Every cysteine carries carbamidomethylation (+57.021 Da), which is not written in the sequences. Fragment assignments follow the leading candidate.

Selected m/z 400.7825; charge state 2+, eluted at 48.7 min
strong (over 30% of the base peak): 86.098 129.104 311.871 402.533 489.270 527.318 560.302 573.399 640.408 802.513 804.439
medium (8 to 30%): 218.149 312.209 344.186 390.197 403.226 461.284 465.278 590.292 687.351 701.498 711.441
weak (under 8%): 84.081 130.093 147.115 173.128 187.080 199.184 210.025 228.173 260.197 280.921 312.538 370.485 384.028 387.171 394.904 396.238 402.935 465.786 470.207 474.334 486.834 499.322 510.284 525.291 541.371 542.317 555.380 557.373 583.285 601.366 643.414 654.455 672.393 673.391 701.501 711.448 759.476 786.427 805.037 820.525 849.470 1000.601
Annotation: y1 at 147.115, y2 at 260.197, y4 at 474.334, y5 at 573.399, b2 at 228.173, b5 at 541.371, b6 at 654.455, y1-H2O at 129.104, y5-H2O at 555.380, immonium K-NH3 at 84.081, immonium L/I at 86.098
First choice: KVVITLK
How sure: very weak
Other contenders: KVVLTLK - very weak; KVVITIK - very weak
The sequence fits with Ile and with Leu.
Neutral mass: 799.550 Da

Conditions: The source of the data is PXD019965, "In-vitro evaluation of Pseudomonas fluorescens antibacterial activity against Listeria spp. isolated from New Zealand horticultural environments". Taxon: Pseudomonas fluorescens. Pseudomonas fluorescens isolates from an apple packhouse that inhibit Listeria on solid media were profiled by whole-cell lysate proteomics to compare secretion system proteins, especially the type VI secretion system, among strains. Four strains were analysed. Sample conditions: material: cells; medium: BHI broth; time: 24 h growth; extract: whole-cell lysate, tryptic digest. The digest was prepared with trypsin. Data were collected on TripleTOF 6600.